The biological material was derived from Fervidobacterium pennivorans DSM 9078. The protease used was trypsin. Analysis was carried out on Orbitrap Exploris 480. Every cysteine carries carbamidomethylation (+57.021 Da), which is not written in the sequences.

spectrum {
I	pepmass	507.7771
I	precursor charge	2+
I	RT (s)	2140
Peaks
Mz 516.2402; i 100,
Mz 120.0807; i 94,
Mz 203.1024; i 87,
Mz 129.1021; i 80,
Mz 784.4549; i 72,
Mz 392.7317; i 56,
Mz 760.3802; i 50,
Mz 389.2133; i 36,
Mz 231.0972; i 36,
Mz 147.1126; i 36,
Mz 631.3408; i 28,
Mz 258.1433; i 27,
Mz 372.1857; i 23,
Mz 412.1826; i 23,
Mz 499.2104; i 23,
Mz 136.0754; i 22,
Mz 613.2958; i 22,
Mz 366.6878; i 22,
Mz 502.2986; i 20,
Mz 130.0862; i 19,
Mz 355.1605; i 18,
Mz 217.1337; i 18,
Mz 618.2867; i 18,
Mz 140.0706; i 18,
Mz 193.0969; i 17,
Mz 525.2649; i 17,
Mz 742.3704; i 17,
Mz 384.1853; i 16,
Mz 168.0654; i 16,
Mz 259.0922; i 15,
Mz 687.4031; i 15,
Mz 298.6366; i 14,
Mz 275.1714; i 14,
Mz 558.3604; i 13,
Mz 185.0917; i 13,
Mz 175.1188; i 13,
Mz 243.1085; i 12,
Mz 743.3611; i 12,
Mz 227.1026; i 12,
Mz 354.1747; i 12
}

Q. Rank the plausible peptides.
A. TEPENALLK
Certainty: 0.99
Could also be: none

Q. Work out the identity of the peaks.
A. y(1)-H2O = 129.1021, y(1)-NH3 = 130.0862, y(1) = 147.1126, a(2) = 203.1024, b(2) = 231.0972, y(7)^2 = 392.7317, internal-PENA = 412.1826, internal-PENAL = 525.2649, y(5) = 558.3604, y(6) = 687.4031, y(7) = 784.4549